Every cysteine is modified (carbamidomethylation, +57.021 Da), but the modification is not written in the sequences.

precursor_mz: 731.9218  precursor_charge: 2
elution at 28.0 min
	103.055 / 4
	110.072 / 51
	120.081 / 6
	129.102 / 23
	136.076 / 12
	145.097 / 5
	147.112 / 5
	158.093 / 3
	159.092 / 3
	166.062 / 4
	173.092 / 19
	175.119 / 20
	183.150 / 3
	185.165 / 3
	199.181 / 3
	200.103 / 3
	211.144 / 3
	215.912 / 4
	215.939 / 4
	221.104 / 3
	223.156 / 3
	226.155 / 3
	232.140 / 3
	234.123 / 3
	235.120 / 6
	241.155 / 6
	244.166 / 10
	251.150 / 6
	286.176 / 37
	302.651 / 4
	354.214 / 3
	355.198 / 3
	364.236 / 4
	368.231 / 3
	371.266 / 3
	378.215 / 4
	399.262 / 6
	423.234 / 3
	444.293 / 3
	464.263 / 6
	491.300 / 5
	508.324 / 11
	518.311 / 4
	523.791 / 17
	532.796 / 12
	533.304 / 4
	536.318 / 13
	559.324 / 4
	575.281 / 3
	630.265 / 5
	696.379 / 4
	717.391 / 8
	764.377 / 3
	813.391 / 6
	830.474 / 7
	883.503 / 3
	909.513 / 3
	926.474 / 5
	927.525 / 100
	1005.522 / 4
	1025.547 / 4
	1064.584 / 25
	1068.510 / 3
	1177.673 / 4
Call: TALIHPLSSGTPLR
How sure: 99%
Formula: C65H111N19O19
Theoretical neutral mass: 1461.8304 Da
Precursor error: -0.9 ppm
Matched intensity: 68%
Cleavages seen: 7 of 13
Observed mass: 1461.829 Da
Peaks accounted for:
110.072,immonium H
145.097,a2
158.093,y1-NH3
173.092,b2
175.119,y1
183.150,int. PL-CO
211.144,int. PL
223.156,int. IH-CO
235.120,int. HP
251.150,int. IH
286.176,b3
364.236,int. LIH
368.231,y3-NH3
371.266,a4
399.262,b4
464.263,y9^2+
508.324,a5
518.311,b5-H2O
523.791,y10-H2O^2+
532.796,y10^2+
536.318,b5
717.391,y7
830.474,y8
909.513,y9-H2O
927.525,y9
1064.584,y10
1177.673,y11

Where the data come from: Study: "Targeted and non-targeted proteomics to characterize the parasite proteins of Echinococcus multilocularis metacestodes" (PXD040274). Organism of origin: Echinococcus multilocularis. Experimental condition: material: metacestode vesicle tissue; method: nanoLC C18, Q Exactive, data-dependent label-free. Enzymatic digestion was performed using trypsin. Frag. method: HCD.